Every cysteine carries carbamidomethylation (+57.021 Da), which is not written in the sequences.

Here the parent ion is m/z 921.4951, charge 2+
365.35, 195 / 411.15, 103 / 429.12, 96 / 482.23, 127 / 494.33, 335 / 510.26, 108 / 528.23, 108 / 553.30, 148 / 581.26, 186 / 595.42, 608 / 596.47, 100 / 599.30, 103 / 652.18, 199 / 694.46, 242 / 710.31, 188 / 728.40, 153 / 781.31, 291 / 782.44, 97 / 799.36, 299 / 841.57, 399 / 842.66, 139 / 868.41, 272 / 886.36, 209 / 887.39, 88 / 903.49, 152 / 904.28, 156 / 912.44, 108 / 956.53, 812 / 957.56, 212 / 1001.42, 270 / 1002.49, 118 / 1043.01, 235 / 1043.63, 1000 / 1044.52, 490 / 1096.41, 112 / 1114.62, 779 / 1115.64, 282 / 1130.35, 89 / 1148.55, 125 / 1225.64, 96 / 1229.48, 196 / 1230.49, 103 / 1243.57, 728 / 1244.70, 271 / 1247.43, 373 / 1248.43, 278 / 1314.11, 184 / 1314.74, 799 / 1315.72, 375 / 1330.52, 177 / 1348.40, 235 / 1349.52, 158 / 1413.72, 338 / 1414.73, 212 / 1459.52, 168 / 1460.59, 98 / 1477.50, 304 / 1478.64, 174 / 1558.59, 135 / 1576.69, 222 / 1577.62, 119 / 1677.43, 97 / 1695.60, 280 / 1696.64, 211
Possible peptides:
1. VESIVAEASDFVTEVLK(+6.02) [99%]
Theoretical neutral mass: 1840.9765 Da
Precursor error: -0.5 ppm
Cleavages seen: 12 of 16
Source protein: Protein SCP160 (SCP160, P06105)
Taxon: Saccharomyces cerevisiae
Observed mass: 1840.976 Da
Order not shown by the fragments: V1-I4, L16-K17
Peak identities:
365.35, 195 [y3] / 411.15, 103 [b4-H2O] / 429.12, 96 [b4] / 482.23, 127 [unknown] / 494.33, 335 [y4] / 510.26, 108 [b5-H2O] / 528.23, 108 [b5] / 553.30, 148 [unknown] / 581.26, 186 [b6-H2O] / 595.42, 608 [y5] / 596.47, 100 [y5 M+1] / 599.30, 103 [b6] / 652.18, 199 [unknown] / 694.46, 242 [y6] / 710.31, 188 [b7-H2O] / 728.40, 153 [b7] / 781.31, 291 [b8-H2O] / 782.44, 97 [b8-H2O M+1] / 799.36, 299 [b8] / 841.57, 399 [y7] / 842.66, 139 [y7 M+1] / 868.41, 272 [b9-H2O] / 886.36, 209 [b9] / 887.39, 88 [b9 M+1] / 903.49, 152 [unknown] / 904.28, 156 [unknown] / 912.44, 108 [precursor-H2O^2] / 956.53, 812 [y8] / 957.56, 212 [y8 M+1] / 1001.42, 270 [b10] / 1002.49, 118 [b10 M+1] / 1043.01, 235 [unknown] / 1043.63, 1000 [y9] / 1044.52, 490 [y9 M+1] / 1096.41, 112 [unknown] / 1114.62, 779 [y10] / 1115.64, 282 [y10 M+1] / 1130.35, 89 [unknown] / 1148.55, 125 [b11] / 1225.64, 96 [y11-H2O] / 1229.48, 196 [b12-H2O] / 1230.49, 103 [b12-H2O M+1] / 1243.57, 728 [y11] / 1244.70, 271 [y11 M+1] / 1247.43, 373 [b12] / 1248.43, 278 [b12 M+1] / 1314.11, 184 [unknown] / 1314.74, 799 [y12] / 1315.72, 375 [y12 M+1] / 1330.52, 177 [b13-H2O] / 1348.40, 235 [unknown] / 1349.52, 158 [unknown] / 1413.72, 338 [y13] / 1414.73, 212 [y13 M+1] / 1459.52, 168 [b14-H2O] / 1460.59, 98 [b14-H2O M+1] / 1477.50, 304 [b14] / 1478.64, 174 [b14 M+1] / 1558.59, 135 [unknown] / 1576.69, 222 [b15] / 1577.62, 119 [b15 M+1] / 1677.43, 97 [unknown] / 1695.60, 280 [unknown] / 1696.64, 211 [unknown]

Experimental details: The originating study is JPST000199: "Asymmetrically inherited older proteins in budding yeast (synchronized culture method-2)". Sample species: Saccharomyces cerevisiae. Conditions of this sample: run type: fraction series; material: daughter cells; time: one synchronized cell cycle from virgin G1 cells; fraction: 2. Digestion of the proteins employed trypsin. The peptides were measured on LTQ Orbitrap. Fragment masses are of low resolution, good to about 0.5 m/z.